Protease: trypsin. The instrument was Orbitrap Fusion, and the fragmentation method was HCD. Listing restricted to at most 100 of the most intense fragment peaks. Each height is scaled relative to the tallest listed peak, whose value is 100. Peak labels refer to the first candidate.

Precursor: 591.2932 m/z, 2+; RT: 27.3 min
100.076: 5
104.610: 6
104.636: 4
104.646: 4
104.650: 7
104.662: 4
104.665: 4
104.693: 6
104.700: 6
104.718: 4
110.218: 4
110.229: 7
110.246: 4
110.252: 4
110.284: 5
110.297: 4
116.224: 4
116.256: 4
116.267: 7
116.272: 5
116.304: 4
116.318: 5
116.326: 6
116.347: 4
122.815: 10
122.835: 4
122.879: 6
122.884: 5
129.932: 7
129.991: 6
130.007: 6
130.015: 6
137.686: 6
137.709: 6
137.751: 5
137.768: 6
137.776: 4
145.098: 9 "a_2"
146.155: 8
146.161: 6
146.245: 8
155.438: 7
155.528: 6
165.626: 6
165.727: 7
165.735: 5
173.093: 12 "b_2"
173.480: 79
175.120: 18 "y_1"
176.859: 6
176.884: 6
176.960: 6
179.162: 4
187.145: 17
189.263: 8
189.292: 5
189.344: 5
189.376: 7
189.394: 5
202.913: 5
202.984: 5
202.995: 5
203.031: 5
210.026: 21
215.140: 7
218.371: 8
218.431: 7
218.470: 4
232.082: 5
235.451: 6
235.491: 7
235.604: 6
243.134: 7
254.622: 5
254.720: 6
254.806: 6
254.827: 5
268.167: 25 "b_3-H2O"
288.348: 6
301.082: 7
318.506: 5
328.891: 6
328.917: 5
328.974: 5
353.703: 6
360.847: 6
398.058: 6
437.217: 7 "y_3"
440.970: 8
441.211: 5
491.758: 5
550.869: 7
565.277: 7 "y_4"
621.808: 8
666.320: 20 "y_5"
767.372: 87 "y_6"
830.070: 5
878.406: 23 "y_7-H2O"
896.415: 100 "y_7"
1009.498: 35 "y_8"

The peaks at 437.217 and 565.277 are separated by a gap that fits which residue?
For a gap of 128.060, the match is glutamine (Q), with residue mass 128.059.

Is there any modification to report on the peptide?
No, none.

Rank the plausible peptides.
ATIETTQFDR, high, 99%

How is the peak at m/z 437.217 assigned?
m/z 437.217: y_3, the last 3 residues (FDR), charge 1+.

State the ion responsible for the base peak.
m/z 896.415 = y_7; the last 7 residues (ETTQFDR), charge 1+.

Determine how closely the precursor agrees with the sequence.
The error is -0.5 ppm relative to the theoretical m/z of 591.2935.